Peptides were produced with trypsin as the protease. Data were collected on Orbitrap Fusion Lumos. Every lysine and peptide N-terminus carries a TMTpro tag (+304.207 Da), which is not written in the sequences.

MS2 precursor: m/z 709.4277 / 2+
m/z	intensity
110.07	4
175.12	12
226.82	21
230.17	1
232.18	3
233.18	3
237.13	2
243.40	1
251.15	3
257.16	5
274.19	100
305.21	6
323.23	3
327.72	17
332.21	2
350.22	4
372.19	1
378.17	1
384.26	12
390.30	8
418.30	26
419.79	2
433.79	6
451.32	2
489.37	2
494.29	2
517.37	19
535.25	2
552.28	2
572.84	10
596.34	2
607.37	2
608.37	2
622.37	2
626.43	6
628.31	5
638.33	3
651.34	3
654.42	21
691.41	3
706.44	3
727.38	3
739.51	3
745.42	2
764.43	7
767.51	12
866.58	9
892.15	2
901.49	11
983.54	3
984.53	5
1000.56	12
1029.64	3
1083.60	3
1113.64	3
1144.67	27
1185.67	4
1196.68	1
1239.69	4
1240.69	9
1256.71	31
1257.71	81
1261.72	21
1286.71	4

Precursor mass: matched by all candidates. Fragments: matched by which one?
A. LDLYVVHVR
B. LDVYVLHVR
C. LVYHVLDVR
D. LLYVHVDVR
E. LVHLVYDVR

LVHLVYDVR, option E. How many b and y ions does each candidate match? 7 for A, 7 for B, 10 for C, 8 for D and 18 for E.

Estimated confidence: 0.99
Fragment assignments: immonium H = 110.07, y1 = 175.12, int(VH) = 237.13, int(HL) = 251.15, y2-17 = 257.16, y2 = 274.19, tag ion = 305.21, int(VHL) = 350.22, y3-17 = 372.19, int(VYD) = 378.17, b4^2 = 384.26, a1 = 390.30, b1 = 418.30, b5^2 = 433.79, a2 = 489.37, b2 = 517.37, y4-17 = 535.25, y4 = 552.28, b7^2 = 572.84, b8^2 = 622.37, a3 = 626.43, y5 = 651.34, b3 = 654.42, a4 = 739.51, y6 = 764.43, b4 = 767.51, b5 = 866.58, y7 = 901.49, y8-17 = 983.54, y8 = 1000.56, b6 = 1029.64, b7 = 1144.67